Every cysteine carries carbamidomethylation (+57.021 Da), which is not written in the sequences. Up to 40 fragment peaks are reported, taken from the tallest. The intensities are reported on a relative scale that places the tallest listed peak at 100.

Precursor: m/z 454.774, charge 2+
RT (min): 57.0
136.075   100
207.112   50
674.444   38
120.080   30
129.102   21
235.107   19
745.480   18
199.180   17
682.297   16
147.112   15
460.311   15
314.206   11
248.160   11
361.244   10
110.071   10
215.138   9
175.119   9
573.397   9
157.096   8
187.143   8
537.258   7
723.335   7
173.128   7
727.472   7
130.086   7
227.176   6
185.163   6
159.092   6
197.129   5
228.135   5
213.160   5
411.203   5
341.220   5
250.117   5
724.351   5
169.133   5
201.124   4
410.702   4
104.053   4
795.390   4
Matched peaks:
147.11 → y1
248.16 → y2
361.24 → y3
460.31 → y4
573.40 → y5
674.44 → y6
745.48 → y7
235.11 → b2
129.10 → y1-H2O
130.09 → y1-NH3
727.47 → y7-H2O
207.11 → a2
185.16 → int(IV-CO)
187.14 → int(TI-CO)
197.13 → int(TI-H2O)
213.16 → int(IV)
215.14 → int(TI)
314.21 → int(TIV)
136.08 → immonium Y
Proposed sequence: YATIVLTK (confident)
Modifications: none | Molecular formula: C43H73N9O12 | Calculated monoisotopic mass: 907.5379 Da | Cleavages seen: 7 of 7 | Precursor neutral mass: 907.533 Da | Stretches of unproven order: none

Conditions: Taxonomy: Cricetulus griseus. Sample details: strain: CHO-K1 (monoclonal antibody producing); material: cells; medium: SFM-II; treatment: temperature shift to 31 °C. Digestion protease: trypsin. Fragmentation was carried out by HCD, with Orbitrap Eclipse as the instrument.